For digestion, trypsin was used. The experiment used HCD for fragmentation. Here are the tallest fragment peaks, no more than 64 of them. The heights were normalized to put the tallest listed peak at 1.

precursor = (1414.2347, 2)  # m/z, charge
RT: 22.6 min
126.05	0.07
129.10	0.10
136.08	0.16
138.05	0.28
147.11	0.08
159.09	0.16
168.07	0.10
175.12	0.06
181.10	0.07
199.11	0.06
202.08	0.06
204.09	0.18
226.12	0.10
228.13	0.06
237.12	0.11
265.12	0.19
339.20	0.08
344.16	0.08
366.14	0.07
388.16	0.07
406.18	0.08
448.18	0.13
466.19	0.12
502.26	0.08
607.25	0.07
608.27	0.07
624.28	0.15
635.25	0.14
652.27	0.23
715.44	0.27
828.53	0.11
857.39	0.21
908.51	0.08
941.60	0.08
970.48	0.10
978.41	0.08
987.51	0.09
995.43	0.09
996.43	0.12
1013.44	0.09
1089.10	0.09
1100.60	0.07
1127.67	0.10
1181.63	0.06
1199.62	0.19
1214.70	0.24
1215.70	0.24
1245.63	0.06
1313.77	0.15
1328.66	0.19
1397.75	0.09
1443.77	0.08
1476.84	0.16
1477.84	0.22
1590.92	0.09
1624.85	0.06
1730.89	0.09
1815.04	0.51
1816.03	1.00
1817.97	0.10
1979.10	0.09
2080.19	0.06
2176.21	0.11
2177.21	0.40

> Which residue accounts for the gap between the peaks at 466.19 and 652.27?
The interval measures 186.08 and matches tryptophan (W), residue mass 186.08.

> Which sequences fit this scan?
TYSNWPTYPQLYVSGELIGGLDIIK
ID confidence: 99%
Alternative assignments: none close

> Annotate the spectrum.
129.10 y1-18; 136.08 immonium Y; 147.11 y1; 159.09 immonium W; 228.13 int. IGG; 237.12 a2; 265.12 b2; 339.20 int. PQL; 388.16 int. SNW; 448.18 b4-18; 466.19 b4; 624.28 a5; 635.25 b5-17; 652.27 b5; 715.44 y7; 828.53 y8; 941.60 y9; 995.43 b8-18; 996.43 b8-17; 1013.44 b8; 1127.67 y11; 1181.63 y21^2+; 1214.70 y12; 1215.70 y12 iso1; 1313.77 y13; 1476.84 y14; 1477.84 y14 iso1; 1815.04 y17; 1816.03 y17 iso1; 2176.21 y20

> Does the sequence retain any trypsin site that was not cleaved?
Missed sites: 0.

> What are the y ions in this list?
y1, y7, y8, y9, y11, y12, y13, y14, y17, y20 and y21.

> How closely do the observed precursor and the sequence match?
Calc. m/z 1414.2313, error +2.4 ppm.